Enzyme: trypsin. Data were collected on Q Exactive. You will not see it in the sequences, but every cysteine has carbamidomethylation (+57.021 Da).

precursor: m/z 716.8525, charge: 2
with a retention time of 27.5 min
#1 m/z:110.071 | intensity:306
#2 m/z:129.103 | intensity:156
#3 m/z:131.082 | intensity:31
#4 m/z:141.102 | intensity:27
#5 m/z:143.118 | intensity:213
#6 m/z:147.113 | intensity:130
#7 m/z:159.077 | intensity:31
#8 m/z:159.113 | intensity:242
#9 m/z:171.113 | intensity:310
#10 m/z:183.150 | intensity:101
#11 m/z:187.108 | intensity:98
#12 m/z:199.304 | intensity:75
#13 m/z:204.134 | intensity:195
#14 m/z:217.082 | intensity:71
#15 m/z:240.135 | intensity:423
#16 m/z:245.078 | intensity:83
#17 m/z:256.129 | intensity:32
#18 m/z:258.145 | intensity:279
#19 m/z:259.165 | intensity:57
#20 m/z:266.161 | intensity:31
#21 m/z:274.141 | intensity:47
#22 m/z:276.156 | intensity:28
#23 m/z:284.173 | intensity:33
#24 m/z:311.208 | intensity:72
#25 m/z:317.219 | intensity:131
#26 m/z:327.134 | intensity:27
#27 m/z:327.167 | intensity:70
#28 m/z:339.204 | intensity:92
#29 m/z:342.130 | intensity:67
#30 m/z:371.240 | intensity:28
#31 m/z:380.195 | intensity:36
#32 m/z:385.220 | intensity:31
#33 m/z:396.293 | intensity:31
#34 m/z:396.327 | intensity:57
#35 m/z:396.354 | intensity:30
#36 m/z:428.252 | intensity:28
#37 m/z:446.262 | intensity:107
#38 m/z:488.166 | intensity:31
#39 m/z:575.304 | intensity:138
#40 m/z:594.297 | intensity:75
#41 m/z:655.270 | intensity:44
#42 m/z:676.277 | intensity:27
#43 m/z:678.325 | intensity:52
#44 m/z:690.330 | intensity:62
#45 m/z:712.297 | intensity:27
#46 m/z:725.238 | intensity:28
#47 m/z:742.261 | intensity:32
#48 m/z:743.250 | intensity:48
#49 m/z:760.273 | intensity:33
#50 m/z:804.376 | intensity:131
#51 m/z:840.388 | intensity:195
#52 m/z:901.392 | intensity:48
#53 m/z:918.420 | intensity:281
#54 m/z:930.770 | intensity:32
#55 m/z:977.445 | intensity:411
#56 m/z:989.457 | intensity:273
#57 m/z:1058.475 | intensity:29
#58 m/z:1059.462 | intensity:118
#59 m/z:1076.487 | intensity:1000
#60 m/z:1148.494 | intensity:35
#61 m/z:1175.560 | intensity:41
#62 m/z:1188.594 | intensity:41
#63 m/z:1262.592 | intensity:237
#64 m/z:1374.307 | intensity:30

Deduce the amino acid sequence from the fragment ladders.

In neutral form, the 2+ precursor at m/z 716.8525 has a mass of 1431.690 Da.

y series read C-terminus first; origin at water plus a proton (19.018):
y1 147.113: +128.095 = K
y2 204.134: +57.021 = G
y3 317.219: +113.085 = L/I
y4 446.262: +129.043 = E
y5 575.304: +129.042 = E
y6 690.330: +115.026 = D
y7 804.376: +114.046 = N
y8 918.420: +114.044 = N
y9 989.457: +71.037 = A
y10 1076.487: +87.030 = S
y11 1175.560: +99.073 = V
y12 1262.592: +87.032 = S
MH+ exceeds the last y ion by 170.11, corresponding to a gap that may be A + V, or G + L/I (this step gives no order)

For the b series, read from the N-terminus and start from a proton (1.007):
b2 171.113: +170.106 = a gap that may be A + V, or G + L/I (this step gives no order)
b3 258.145: +87.032 = S

Reading, N- to C-terminus: [170.106]SVSANNDEELGK (unresolved stretches are given as masses). Each L may be isoleucine.

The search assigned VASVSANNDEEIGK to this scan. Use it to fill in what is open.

- VA: calculated 170.106, observed 170.106
The whole peptide comes to 1431.684 Da, against 1431.690 measured.

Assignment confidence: 99%
Ion assignments: 147.113: y1, 204.134: y2, 317.219: y3, 446.262: y4, 575.304: y5, 690.330: y6, 804.376: y7, 918.420: y8, 989.457: y9, 1076.487: y10, 1175.560: y11, 1262.592: y12, 171.113: b2, 258.145: b3, 129.103: y1-H2O, 187.108: y2-NH3, 428.252: y4-H2O, 901.392: y8-NH3, 1058.475: y10-H2O, 1059.462: y10-NH3, 240.135: b3-H2O, 339.204: b4-H2O, 840.388: b9-H2O, 143.118: a2, 131.082: int. AS-CO, 159.077: int. AS, 217.082: int. DE-CO, 245.078: int. DE, 256.129: int. SVS-H2O, 274.141: int. SVS, 488.166: int. NDEE